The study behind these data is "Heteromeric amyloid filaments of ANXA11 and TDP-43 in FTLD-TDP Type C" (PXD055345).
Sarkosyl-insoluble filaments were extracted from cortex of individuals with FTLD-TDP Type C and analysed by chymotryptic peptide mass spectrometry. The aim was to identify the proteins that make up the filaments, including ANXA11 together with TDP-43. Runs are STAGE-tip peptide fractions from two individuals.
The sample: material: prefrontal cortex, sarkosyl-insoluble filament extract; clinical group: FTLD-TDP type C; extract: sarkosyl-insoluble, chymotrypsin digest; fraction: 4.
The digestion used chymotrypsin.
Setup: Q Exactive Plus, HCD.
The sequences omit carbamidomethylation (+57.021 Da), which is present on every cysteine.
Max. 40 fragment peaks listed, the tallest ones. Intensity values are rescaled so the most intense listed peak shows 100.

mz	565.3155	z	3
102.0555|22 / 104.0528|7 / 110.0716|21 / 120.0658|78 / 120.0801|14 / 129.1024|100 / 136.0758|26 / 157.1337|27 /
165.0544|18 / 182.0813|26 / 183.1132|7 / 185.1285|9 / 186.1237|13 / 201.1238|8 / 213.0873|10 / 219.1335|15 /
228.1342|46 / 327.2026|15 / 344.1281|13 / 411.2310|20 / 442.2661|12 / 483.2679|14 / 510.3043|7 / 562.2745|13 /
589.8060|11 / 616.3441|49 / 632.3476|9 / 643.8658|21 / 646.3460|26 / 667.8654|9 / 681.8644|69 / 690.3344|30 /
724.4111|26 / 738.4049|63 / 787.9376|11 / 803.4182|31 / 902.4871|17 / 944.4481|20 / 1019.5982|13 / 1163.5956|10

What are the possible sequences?
AIKEAKLQHPDMLVT 0.99

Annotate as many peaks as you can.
{"y1-H2O": 102.0555, "immonium M": 104.0528, "immonium H": 110.0716, "y1": 120.0658, "a2": 157.1337, "b2": 185.1285, "y2-H2O": 201.1238, "int. PD": 213.0873, "y2": 219.1335, "int. PDM": 344.1281, "b4": 442.2661, "b9++": 510.3043, "b11++": 616.3441, "b12++": 681.8644, "b13++": 738.4049, "b14++": 787.9376, "b9": 1019.5982}

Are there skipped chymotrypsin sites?
2 (after L7 and L13).

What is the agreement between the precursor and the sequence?
The m/z should be 565.3150 in theory, so the error is +0.8 ppm.

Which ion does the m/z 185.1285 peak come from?
m/z: 185.1285 | Ion: b2 | Description: the first 2 residues (AI), charge 1+

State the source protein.
Band 4.1-like protein 1 (EPB41L1, Q9H4G0), residues 845 to 859.